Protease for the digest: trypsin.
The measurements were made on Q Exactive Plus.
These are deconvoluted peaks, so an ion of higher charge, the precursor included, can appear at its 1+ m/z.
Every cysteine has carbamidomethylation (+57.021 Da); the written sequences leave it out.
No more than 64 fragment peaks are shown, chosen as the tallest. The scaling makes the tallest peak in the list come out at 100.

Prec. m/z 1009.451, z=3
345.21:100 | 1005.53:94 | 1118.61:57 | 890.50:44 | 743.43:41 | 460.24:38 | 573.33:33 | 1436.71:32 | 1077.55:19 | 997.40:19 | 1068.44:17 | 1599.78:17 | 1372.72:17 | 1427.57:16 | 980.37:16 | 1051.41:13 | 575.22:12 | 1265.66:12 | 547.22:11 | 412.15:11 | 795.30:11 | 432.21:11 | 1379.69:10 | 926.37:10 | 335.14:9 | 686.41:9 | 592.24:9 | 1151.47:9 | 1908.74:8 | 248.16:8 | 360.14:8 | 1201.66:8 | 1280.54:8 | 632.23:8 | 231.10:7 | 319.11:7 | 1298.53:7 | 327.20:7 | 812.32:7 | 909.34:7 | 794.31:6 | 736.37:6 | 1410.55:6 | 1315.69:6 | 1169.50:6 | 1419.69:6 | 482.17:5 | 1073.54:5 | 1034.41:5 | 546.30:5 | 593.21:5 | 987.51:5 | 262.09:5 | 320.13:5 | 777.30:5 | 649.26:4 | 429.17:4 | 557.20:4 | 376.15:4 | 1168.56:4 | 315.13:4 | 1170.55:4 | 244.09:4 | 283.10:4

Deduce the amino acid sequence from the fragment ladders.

The precursor at m/z 1009.451 with charge 3+ has a neutral mass of 3025.331 Da.

We read the y series from the C-terminus, starting from water plus a proton (19.018):
y2 248.16: +229.14 = maybe K + T; order not shown
y3 345.21: +97.05 = P
y4 460.24: +115.03 = D
y5 573.33: +113.09 = L/I
y6 686.41: +113.08 = L/I
y7 743.43: +57.02 = G
y8 890.50: +147.07 = F
y9 1005.53: +115.03 = D
y10 1118.61: +113.08 = L/I
y11 1265.66: +147.05 = M(+15.99)
y12 1379.69: +114.03 = N
y13 1436.71: +57.02 = G
y14 1599.78: +163.07 = Y
Step from the last y ion to MH+: 1426.56 = residues not identified by this step

b ions, from the N-terminus, starting at a proton (1.007):
b(n) 315.13: +314.12 = maybe Q + W; order not shown
b(n) 429.17: +114.04 = N
b(n) 592.24: +163.07 = Y
b(n) 649.26: +57.02 = G
b(n) 812.32: +163.06 = Y
b(n) 926.37: +114.05 = N
b(n) 997.40: +71.03 = A
b(n) 1068.44: +71.04 = A
b(n) 1298.53: +230.09 = maybe E + T, or M + V; order not shown
b(n) 1427.57: +129.04 = E
b(n) 1908.74: +481.17 = residues not identified by this step

Reading, N- to C-terminus: [gap 314.12]NYGYNAA[gap 230.09]EYGNM[+15.9949]LDFGLLDP[gap 229.14] (unresolved stretches are given as masses). L stands for leucine or isoleucine, which have the same mass.

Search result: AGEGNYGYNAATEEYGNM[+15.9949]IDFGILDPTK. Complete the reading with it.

AGEG weighs 314.123, for the gap of 314.12.
TE weighs 230.090, for the gap of 230.09.
TK weighs 229.143, for the gap of 229.14.
Its calculated mass is 3025.329 Da, and the precursor gives 3025.331.

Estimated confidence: 99%
Peak identities:
231.10: int. TE
244.09: int. GEG
248.16: y(2)
262.09: int. NM[+15.9949]
315.13: b(4)
319.11: int. GNM[+15.9949]
320.13: int. DFG
327.20: y(3)-H2O
335.14: int. GNY
345.21: y(3)
360.14: int. TEE
376.15: int. M[+15.9949]ID
412.15: b(5)-NH3
429.17: b(5)
460.24: y(4)
482.17: int. YGNM[+15.9949]
573.33: y(5)
575.22: b(6)-NH3
592.24: b(6)
632.23: b(7)-NH3
649.26: b(7)
686.41: y(6)
743.43: y(7)
794.31: b(8)-H2O
795.30: b(8)-NH3
812.32: b(8)
890.50: y(8)
909.34: b(9)-NH3
926.37: b(9)
980.37: b(10)-NH3
987.51: y(9)-H2O
997.40: b(10)
1005.53: y(9)
1051.41: b(11)-NH3
1068.44: b(11)
1118.61: y(10)
1151.47: b(12)-H2O
1201.66: y(11)-CH4SO
1265.66: y(11)
1298.53: b(13)
1315.69: y(12)-CH4SO
1372.72: y(13)-CH4SO
1379.69: y(12)
1410.55: b(14)-NH3
1419.69: y(13)-NH3
1427.57: b(14)
1436.71: y(13)
1599.78: y(14)
1908.74: b(18)